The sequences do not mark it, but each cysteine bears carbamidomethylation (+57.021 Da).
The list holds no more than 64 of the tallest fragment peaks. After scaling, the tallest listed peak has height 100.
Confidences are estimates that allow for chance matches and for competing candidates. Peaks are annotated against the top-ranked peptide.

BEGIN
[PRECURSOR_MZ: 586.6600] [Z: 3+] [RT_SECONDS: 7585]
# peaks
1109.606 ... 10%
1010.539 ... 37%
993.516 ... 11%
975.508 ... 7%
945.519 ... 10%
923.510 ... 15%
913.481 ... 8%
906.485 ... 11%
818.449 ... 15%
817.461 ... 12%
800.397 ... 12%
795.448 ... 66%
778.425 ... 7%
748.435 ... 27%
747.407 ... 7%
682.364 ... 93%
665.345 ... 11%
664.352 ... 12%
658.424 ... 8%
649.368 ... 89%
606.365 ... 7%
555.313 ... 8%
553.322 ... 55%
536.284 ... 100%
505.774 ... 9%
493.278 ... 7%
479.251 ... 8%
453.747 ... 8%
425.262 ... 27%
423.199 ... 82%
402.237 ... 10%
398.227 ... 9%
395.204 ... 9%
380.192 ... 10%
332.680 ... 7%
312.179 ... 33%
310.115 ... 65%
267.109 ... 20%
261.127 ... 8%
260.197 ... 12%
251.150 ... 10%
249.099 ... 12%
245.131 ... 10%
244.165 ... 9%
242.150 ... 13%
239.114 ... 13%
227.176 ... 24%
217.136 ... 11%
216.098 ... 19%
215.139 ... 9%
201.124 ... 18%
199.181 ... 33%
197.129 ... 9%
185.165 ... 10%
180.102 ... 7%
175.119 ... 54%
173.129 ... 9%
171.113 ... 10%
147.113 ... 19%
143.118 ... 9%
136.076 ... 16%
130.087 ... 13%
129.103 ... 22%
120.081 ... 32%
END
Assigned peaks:
- 175.119: y1 +R
- 312.179: y2 +H
- 425.262: y3 +L
- 553.322: y4 +Q
- 682.364: y5 +E
- 795.448: y6 +L
- 398.227: y6^2+
- 923.510: y7 +Q
- 1010.539: y8 +S
- 505.774: y8^2+
- 1109.606: y9 +V
- 555.313: y9^2+
- 310.115: b2 +(carb)-EH
- 423.199: b3 +L
- 536.284: b4 +I
- 649.368: b5 +L
- 748.435: b6 +V
- 664.352: y5-18
- 332.680: y5-18^2+
- 778.425: y6-17
- 906.485: y7-17
- 453.747: y7-17^2+
- 993.516: y8-17
- 817.461: b7-18
- 945.519: b8-18
- 395.204: a3
- 199.181: int LI-28
- 216.098: int SQ
- 227.176: int LI
- 242.150: int QL
- 251.150: int HL
Call: (carb)-EHLILVSQLEQLHR 0.99
Matched intensity: 71%
Bond coverage: 12 of 13
Protein match: Gamma-tubulin complex component 2 (TUBGCP2, Q9BSJ2)
Neutral mass: 1756.958 Da
Order taken from the database: E1-H2

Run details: The sample analysed here came from Homo sapiens. Sample conditions: run type: fraction series; strain: HEK293; material: cells; dose: 250 µg peptide; fraction: 04. Peptides were produced with trypsin as the protease. These are HCD spectra.